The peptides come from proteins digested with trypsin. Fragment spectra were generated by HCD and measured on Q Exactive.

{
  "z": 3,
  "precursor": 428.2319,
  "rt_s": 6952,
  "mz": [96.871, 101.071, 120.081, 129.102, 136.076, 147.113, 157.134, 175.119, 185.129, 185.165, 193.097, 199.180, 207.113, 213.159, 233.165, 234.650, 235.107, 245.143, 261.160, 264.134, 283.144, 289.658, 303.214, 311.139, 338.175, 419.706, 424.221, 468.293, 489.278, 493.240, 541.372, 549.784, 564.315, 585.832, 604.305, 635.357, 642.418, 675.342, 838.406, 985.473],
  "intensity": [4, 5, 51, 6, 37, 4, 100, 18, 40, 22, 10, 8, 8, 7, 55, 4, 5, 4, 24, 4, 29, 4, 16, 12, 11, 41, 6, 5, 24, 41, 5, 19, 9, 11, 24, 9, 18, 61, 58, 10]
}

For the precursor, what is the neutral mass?
It comes to 1281.674 Da, via (m/z − 1.00728) × 3.

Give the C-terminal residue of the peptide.
It is arginine (R).

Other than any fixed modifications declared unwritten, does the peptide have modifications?
Negative.

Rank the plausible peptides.
ALLFYADGEKR (0.99)

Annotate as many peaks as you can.
120.081,imm(F)
136.076,imm(Y)
157.134,a2+
175.119,y1+
185.129,b2+
207.113,int. YA-CO
233.165,int. LF-CO
235.107,int. YA
245.143,y4++
261.160,int. LF
283.144,int. FY-CO
303.214,y2+
311.139,int. FY
338.175,y6++
419.706,y7++
424.221,int. LFY
489.278,y4+
493.240,y8++
549.784,y9++
604.305,y5+
675.342,y6+
838.406,y7+
985.473,y8+

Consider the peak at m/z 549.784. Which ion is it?
For m/z 549.784, the assignment is y9++: the last 9 residues (LFYADGEKR), charge 2+.

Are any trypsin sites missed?
It contains 1, located after K10.

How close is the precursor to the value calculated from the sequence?
Calculation gives m/z 428.2312, hence an error of +1.7 ppm.

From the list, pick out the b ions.
b2.